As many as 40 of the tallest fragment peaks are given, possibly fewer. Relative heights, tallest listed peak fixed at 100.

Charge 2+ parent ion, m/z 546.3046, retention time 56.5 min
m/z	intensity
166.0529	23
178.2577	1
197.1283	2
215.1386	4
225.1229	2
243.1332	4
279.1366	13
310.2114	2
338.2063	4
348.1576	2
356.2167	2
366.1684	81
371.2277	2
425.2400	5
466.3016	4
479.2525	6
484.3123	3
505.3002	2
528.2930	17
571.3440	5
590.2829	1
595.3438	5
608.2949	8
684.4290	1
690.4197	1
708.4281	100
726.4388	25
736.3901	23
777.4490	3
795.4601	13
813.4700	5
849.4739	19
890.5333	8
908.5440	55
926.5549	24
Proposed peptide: EIIKEISIM[+15.9949]
Certainty: very strong
Modifications: oxidation on M9
Precursor mass error: +0.2 ppm
Matched intensity: 91%
Bond coverage: 7 of 8
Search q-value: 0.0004
Observed mass: 1090.595 Da
Order not shown by the fragments: E1-I2
Assignments: {"166.0529": "y1 +M[+15.9949]", "279.1366": "y2 +I", "366.1684": "y3 +S", "479.2525": "y4 +I", "608.2949": "y5 +E", "736.3901": "y6 +K", "849.4739": "y7 +I", "425.2400": "y7(2+)", "243.1332": "b2 +EI", "356.2167": "b3 +I", "484.3123": "b4 +K", "726.4388": "b6 +EI", "813.4700": "b7 +S", "926.5549": "b8 +I", "348.1576": "y3-H2O", "590.2829": "y5-H2O", "225.1229": "b2-H2O", "338.2063": "b3-H2O", "466.3016": "b4-H2O", "595.3438": "b5-H2O", "708.4281": "b6-H2O", "795.4601": "b7-H2O", "908.5440": "b8-H2O", "215.1386": "a2", "371.2277": "IKE internal"}

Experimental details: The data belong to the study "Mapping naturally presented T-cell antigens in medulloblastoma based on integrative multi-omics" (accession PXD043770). The sample comes from Homo sapiens. Sample conditions: material: brain tumor tissue; clinical group: medulloblastoma; extract: HLA class I immunoprecipitation (W6/32). Take into account that no protease digestion was applied to these peptides. Data were collected with CID fragmentation on Orbitrap Fusion Lumos.